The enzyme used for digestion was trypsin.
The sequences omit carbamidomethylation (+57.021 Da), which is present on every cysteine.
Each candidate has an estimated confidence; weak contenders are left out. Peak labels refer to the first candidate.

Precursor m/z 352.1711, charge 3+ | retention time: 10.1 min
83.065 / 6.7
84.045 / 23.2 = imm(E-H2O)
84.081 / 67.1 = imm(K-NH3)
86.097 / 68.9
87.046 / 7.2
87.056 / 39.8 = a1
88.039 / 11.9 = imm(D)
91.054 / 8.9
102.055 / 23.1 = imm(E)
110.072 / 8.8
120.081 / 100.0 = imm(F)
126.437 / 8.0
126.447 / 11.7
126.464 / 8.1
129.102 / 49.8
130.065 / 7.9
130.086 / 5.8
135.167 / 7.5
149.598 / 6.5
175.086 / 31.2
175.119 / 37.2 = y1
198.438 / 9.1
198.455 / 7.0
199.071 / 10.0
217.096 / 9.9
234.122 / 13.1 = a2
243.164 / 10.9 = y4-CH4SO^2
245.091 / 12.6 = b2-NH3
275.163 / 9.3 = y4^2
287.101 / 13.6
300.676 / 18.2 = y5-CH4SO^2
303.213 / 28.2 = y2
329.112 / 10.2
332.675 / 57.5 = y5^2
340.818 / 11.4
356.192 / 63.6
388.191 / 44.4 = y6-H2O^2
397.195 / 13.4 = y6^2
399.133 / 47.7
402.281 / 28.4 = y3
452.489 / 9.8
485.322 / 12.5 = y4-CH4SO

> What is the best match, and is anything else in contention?
#1 NFEDM(ox)VKR (prob. 0.99)

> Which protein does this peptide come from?
Amine oxidase domain-containing protein (SMACR_05649, A0A8S8ZDI6), residues 402 to 409.

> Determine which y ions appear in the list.
y1, y2, y3, y4, y5 and y6.